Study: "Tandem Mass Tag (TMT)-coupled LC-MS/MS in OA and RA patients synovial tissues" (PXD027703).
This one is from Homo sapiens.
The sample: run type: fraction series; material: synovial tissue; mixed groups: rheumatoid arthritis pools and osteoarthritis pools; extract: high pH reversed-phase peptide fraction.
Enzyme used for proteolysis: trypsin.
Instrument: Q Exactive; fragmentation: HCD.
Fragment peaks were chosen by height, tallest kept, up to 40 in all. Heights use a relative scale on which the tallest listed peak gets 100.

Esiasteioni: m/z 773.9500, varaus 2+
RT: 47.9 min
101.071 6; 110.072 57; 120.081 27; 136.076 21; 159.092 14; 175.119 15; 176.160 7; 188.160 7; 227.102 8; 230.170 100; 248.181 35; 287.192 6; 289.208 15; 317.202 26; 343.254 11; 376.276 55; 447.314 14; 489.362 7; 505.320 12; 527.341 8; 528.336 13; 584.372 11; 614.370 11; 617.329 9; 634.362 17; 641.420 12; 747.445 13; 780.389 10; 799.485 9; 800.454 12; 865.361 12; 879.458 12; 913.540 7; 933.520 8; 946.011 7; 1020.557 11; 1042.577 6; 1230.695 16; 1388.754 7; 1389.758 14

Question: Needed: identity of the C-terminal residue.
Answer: Lysine [K].

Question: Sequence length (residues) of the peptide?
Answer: 9 amino acid residues.

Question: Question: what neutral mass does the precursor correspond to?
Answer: It comes to 1545.885 Da, via (m/z − 1.00728) × 2.

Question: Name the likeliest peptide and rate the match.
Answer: [TMT6plex]-SPLSWIEEK[TMT6plex] (prob. 99%)

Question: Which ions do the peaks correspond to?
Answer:
y1 376.276
y2 505.320
y3 634.362
y4 747.445
y5 933.520
y6 1020.557
y8 1230.695
b1 317.202
b3 527.341
b4 614.370
b5 800.454
b6 913.540
b7 1042.577
y3-NH3 617.329
a1 289.208
immonium W 159.092
cleaved tag 230.170

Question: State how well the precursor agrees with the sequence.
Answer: The calculated m/z equals 773.9477; accordingly, the error equals +3.0 ppm.

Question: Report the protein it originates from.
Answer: Biliverdin reductase A (BLVRA, P53004), residues 211 to 219.